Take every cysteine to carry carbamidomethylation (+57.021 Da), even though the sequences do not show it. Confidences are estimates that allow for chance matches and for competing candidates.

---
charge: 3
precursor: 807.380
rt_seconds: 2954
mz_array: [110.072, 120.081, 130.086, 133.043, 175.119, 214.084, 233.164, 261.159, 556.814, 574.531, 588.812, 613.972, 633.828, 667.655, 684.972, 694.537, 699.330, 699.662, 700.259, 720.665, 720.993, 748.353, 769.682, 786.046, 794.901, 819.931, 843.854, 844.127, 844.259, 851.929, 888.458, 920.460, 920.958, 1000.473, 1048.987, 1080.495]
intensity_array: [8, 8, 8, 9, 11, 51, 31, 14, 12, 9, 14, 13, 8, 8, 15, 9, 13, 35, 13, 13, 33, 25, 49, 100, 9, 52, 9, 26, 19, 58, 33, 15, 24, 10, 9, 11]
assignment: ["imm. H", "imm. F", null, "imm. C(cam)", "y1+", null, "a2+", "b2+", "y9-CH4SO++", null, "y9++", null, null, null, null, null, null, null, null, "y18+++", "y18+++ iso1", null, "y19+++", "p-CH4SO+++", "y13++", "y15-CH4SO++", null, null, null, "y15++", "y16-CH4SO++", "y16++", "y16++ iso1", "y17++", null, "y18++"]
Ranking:
- IFCCHGGLSPDLQSM[+15.9949]EQIRR - fairly confident
Molecular formula: C100H162N32O32S3
Calculated monoisotopic mass: 2419.1195 Da
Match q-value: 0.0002
Observed mass: 2419.118 Da

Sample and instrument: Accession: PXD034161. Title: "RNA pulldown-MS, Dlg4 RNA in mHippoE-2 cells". Sample species: Mus musculus. Recorded for this sample: strain: mHippoE-2; material: hippocampal cell line lysate; extract: RNA pulldown, streptavidin-agarose, biotin elution. The enzyme used for digestion was trypsin. Acquisition instrument: Q Exactive HF.